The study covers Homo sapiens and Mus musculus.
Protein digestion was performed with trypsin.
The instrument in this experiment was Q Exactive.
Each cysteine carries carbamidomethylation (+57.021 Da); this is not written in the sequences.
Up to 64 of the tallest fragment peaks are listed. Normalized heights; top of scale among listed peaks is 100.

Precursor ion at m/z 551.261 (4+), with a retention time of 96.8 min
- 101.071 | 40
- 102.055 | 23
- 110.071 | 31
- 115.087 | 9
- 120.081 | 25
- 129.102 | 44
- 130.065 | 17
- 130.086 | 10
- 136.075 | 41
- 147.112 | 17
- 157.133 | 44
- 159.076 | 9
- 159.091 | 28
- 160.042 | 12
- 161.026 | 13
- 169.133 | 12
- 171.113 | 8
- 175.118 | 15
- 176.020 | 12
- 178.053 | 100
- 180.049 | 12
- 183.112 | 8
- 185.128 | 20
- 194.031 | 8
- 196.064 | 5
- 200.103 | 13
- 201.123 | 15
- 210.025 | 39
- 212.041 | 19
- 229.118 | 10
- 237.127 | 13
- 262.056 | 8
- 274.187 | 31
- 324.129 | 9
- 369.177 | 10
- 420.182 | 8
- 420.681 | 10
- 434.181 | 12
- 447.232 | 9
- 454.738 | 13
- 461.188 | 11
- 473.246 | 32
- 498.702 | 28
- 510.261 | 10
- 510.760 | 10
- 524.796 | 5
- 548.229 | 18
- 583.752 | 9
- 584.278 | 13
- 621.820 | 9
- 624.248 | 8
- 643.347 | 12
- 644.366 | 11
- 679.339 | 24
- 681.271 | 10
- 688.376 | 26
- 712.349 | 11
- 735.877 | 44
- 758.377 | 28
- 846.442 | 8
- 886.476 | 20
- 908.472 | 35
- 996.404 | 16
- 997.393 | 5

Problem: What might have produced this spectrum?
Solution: DAHHYGWEVAQPVQHNWK (prob. 99%)

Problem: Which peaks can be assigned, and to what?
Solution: {"147.112": "y1", "447.232": "y3", "712.349": "y5", "908.472": "y7", "454.738": "y7(2+)", "324.129": "b3", "461.188": "b4", "624.248": "b5", "681.271": "b6", "434.181": "b7(2+)", "996.404": "b8", "498.702": "b8(2+)", "548.229": "b9(2+)", "583.752": "b10(2+)", "129.102": "y1-H2O", "130.086": "y1-NH3", "510.261": "y8-NH3(2+)", "159.076": "a2", "101.071": "immonium Q", "102.055": "immonium E", "110.071": "immonium H", "136.075": "immonium Y", "159.091": "immonium W", "510.760": "y8-NH3(2+)+i"}

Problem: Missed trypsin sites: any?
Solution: None present.

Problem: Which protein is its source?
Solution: Thioredoxin reductase 2, mitochondrial (Txnrd2, Q9JLT4, Mus musculus), residues 109 to 126.

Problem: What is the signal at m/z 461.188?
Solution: At m/z 461.188 the ion is b4, which denotes the first 4 residues (DAHH), charge 1+.

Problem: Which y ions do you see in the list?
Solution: y1, y3, y5 and y7.